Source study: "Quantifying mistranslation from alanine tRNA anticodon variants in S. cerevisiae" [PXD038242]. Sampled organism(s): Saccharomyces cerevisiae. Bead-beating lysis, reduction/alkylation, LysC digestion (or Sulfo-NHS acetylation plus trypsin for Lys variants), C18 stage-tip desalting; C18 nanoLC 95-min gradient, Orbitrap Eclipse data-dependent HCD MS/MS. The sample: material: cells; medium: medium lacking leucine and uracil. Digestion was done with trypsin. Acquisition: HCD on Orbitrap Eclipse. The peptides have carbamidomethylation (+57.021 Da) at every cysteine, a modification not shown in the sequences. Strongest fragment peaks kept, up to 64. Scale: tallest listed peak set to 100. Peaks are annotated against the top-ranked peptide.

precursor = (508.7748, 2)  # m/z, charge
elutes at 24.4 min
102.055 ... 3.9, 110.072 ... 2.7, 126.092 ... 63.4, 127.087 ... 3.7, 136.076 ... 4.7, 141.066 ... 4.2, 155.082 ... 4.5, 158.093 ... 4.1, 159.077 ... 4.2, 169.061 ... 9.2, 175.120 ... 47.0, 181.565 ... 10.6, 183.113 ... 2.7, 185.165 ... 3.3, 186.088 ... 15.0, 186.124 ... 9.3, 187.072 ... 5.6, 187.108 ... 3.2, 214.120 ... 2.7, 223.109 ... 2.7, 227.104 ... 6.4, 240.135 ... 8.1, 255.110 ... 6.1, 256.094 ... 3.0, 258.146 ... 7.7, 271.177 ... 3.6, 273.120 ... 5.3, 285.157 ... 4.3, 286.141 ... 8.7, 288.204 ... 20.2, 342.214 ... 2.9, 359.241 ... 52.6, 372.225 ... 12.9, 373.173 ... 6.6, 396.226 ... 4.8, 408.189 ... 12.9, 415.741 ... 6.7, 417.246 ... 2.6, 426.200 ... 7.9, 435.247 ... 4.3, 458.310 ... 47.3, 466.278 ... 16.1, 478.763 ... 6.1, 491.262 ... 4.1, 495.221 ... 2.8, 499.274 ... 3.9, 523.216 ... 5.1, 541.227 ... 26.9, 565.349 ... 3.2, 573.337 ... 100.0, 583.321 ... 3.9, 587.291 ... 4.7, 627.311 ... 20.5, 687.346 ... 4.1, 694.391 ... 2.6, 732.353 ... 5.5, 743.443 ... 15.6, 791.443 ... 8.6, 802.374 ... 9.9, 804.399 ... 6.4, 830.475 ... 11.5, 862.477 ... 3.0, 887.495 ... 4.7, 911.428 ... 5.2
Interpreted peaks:
* 175.120 = y1
* 288.204 = y2
* 359.241 = y3
* 458.310 = y4
* 573.337 = y5
* 743.443 = y6
* 372.225 = y6++
* 830.475 = y7
* 415.741 = y7++
* 887.495 = y8
* 187.072 = b2
* 158.093 = y1-NH3
* 271.177 = y2-NH3
* 342.214 = y3-NH3
* 435.247 = y8-H2O++
* 169.061 = b2-H2O
* 256.094 = b3-H2O
* 426.200 = b4-H2O
* 541.227 = b5-H2O
* 102.055 = a1
* 159.077 = a2
* 240.135 = int(SK(+42.01)-H2O)
* 258.146 = int(SK(+42.01))
* 286.141 = int(K(+42.01)D)
* 373.173 = int(SK(+42.01)D)
* 126.092 = imm K(ac)-NH3
Candidate: EGSK(+42.01)DVALR - 0.99
Modified residues: acetylation on K4
Calculated mass: 1015.5298 Da
Share of listed intensity explained: 68%
Cleavages seen: 8 of 8
Precursor neutral mass: 1015.535 Da
Order not shown by the fragments: none
Probable co-eluting peptide: GPAPEVPPPR, 2+, precursor 508.78. Ions: b2 155.082, y4 466.278, y5 565.349, y6 694.391, y7 791.443, y8 862.477